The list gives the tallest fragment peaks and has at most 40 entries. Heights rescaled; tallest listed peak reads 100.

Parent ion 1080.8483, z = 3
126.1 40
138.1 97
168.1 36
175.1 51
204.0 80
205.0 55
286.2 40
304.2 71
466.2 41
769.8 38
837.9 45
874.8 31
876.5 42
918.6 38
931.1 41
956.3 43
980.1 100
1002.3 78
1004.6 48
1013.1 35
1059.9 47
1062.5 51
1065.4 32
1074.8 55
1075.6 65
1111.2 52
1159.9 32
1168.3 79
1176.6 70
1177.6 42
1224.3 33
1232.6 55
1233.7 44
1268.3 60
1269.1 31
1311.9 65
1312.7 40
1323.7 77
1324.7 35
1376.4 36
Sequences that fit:
* TCVADESAENCDKSLHTLFGDKLCTVATLR 99%
Modifications: none; Calculated monoisotopic mass: 3239.5261 Da; Precursor mass error: -0.9 ppm; Explained intensity: 61%; Source protein: Albumin (ALB, P02768); Protein's organism: Homo sapiens; Measured neutral mass: 3239.523 Da
Fragment assignments:
126.1 40 unknown
138.1 97 unknown
168.1 36 unknown
175.1 51 y(1)
204.0 80 unknown
205.0 55 unknown
286.2 40 b(3)-H2O
304.2 71 b(3)
466.2 41 unknown
769.8 38 unknown
837.9 45 y(15)++
874.8 31 y(24)+++
876.5 42 y(8)
918.6 38 unknown
931.1 41 unknown
956.3 43 y(26)+++
980.1 100 y(27)+++
1002.3 78 y(18)++ or b(10)-H2O
1004.6 48 y(9)
1013.1 35 y(28)+++
1059.9 47 y(19)++
1062.5 51 unknown
1065.4 32 unknown
1074.8 55 prec-H2O+++
1075.6 65 unknown
1111.2 52 y(20)++
1159.9 32 unknown
1168.3 79 y(21)++
1176.6 70 y(11)
1177.6 42 y(11) isotope
1224.3 33 unknown
1232.6 55 y(22)++
1233.7 44 unknown
1268.3 60 y(23)++
1269.1 31 unknown
1311.9 65 y(24)++
1312.7 40 unknown
1323.7 77 y(12)
1324.7 35 y(12) isotope
1376.4 36 y(25)++

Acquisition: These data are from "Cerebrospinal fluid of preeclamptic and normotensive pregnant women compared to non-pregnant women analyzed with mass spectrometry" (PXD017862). The analysed material came from Homo sapiens. Sample details: material: cerebrospinal fluid; clinical group: non-pregnant. The peptides come from proteins digested with trypsin. Instrument: Orbitrap Fusion Lumos; fragmentation: HCD. Fragment m/z values are accurate only to about 0.5.